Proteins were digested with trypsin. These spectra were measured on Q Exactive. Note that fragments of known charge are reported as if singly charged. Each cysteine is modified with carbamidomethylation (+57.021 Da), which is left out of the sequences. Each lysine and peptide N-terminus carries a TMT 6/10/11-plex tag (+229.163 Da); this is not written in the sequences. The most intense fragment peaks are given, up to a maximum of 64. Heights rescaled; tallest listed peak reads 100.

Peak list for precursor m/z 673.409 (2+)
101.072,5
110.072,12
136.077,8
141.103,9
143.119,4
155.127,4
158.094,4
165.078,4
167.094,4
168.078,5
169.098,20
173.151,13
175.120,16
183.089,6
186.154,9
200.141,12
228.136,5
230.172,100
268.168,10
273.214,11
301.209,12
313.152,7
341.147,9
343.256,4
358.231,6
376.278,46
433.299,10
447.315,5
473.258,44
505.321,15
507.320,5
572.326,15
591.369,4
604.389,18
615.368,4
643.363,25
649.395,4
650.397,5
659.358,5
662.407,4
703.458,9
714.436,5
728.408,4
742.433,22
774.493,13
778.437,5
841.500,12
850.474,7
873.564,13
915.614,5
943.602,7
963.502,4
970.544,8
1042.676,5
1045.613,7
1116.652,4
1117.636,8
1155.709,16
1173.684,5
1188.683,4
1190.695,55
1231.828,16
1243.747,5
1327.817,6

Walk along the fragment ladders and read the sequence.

The precursor ion at m/z 673.409 carries charge 2+, so its neutral mass is 1344.803 Da.

y series, reading in from the C-terminus, initial value water plus a proton (19.018):
y1 376.278: +357.260 = K(+229.16)
y2 505.321: +129.043 = E
y3 604.389: +99.068 = V
y4 703.458: +99.069 = V
y5 774.493: +71.035 = A
y6 873.564: +99.071 = V
y8 1045.613: +172.049 = a gap, perhaps D + G
Spacing between the final y ion and MH+: 300.20 = A with the terminal +229.16

In the b series, reading runs from the N-terminus and begins at a proton (1.007):
b1 301.209: +300.202 = A with the terminal +229.16
b2 358.231: +57.022 = G
b3 473.258: +115.027 = D
b4 572.326: +99.068 = V
b5 643.363: +71.037 = A
b6 742.433: +99.070 = V
b7 841.500: +99.067 = V
b8 970.544: +129.044 = E
Beyond the last b ion, up to the whole peptide (MH+, less water): 357.26 = K(+229.16)

With a calculated mass of 1344.802 Da, AGDVAVVEK is the matched peptide.

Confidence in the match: 99%
Peak labels: 230.17 (tag ion) | 376.28 (y1) | 473.26 (b3) | 643.36 (b5) | 742.43 (b6) | 604.39 (y3) | 572.33 (b4) | 505.32 (y2) | 873.56 (y6) | 774.49 (y5) | 301.21 (b1) | 841.50 (b7) | 273.21 (a1) | 703.46 (y4) | 970.54 (b8) | 1045.61 (y8) | 358.23 (b2) | 714.44 (a6) | 615.37 (a5)